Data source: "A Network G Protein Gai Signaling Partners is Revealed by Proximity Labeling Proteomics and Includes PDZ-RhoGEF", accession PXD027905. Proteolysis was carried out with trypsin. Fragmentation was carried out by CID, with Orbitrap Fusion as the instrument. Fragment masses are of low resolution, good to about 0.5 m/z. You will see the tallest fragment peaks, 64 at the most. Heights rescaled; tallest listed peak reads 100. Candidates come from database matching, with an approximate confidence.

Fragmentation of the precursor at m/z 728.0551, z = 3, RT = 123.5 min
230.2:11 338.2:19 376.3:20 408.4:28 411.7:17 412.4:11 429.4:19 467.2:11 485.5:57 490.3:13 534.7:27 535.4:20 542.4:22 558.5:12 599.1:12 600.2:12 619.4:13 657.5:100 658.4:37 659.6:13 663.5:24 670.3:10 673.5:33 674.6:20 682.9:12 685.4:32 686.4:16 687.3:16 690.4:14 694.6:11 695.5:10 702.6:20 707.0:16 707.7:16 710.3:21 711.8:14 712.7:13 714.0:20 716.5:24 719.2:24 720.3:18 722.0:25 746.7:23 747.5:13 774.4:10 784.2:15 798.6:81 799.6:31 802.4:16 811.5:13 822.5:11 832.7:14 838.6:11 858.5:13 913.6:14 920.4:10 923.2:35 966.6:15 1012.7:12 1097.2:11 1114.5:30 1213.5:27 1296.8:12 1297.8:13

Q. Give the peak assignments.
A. 338.2: y2 +YR, 467.2: y3 +E, 429.4: y6++ +NYL, 1114.5: y8 +QE, 1213.5: y9 +V, 920.4: y14++, 685.4: b4, 822.5: b5 +H, 411.7: b5++, 485.5: b6++ +F, 534.7: b7++ +V, 599.1: b8++ +Q, 663.5: b9++ +E, 802.4: b11++ +NY, 858.5: b12++ +L, 923.2: b13++ +E, 657.5: a4, 686.4: b4 M+1

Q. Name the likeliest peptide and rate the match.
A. [+229.1629]-LLTQHFVQENYLEYR
How sure: confident
Alternatives: none

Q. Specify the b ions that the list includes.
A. b4, b5, b6, b7, b8, b9, b11, b12 and b13.

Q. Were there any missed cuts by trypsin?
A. Missed sites: 0.

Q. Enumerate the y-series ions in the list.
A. y2, y3, y6, y8, y9 and y14.

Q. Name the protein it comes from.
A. Melanoma-associated antigen 3 (MAGEA3, P43357), residues 245 to 259.